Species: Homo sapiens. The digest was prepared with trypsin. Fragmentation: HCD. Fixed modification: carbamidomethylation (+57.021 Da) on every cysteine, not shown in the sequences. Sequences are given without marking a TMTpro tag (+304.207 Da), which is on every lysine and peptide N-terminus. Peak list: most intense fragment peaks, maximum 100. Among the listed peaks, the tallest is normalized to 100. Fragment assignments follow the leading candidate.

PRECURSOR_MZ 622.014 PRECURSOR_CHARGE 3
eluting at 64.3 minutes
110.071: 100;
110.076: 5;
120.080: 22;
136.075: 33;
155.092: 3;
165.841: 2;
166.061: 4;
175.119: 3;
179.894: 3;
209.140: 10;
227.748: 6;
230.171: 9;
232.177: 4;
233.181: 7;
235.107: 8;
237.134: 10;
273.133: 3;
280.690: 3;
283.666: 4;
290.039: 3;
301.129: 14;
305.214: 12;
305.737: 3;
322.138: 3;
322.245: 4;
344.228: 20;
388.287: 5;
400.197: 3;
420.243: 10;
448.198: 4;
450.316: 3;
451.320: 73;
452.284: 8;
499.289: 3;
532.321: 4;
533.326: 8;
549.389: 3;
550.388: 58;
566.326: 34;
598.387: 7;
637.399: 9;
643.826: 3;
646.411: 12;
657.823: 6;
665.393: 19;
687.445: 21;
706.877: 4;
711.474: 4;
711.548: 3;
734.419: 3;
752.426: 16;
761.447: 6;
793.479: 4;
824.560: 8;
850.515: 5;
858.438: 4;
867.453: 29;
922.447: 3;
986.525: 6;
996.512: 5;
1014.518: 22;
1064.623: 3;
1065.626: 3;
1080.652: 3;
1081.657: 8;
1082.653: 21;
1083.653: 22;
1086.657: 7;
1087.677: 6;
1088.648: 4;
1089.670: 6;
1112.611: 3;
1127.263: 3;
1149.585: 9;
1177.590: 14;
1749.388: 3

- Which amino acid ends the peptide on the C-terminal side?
  It is lysine (K).

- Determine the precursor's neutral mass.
  That works out to 1863.020 Da: (m/z − 1.00728) × 3.

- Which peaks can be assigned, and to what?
  451.320 y1 +K | 550.388 y2 +V | 687.445 y3 +H | 344.228 y3++ | 850.515 y4 +Y | 499.289 y5++ +F | 1112.611 y6 +N(+0.98) | 706.877 y9++ +NVS | 452.284 b1 +F | 566.326 b2 +N | 665.393 b3 +V | 752.426 b4 +S | 867.453 b5 +N(+0.98) | 1014.518 b6 +F | 1177.590 b7 +Y | 657.823 b8++ +H | 734.419 b4-H2O | 996.512 b6-H2O | 637.399 a3 | 986.525 a6 | 1149.585 a7 | 209.140 int. HV-CO | 237.134 int. HV | 273.133 int. YH-CO | 301.129 int. YH | 400.197 int. YHV | 448.198 int. FYH | 110.071 immonium H | 120.080 immonium F | 136.075 immonium Y | 305.214 tag ion

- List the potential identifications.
  FNVSN(+0.98)FYHVK (99%)

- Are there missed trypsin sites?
  None present.

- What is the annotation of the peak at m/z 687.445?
  m/z 687.445 is identified as y3, representing the last 3 residues (HVK), charge 1+.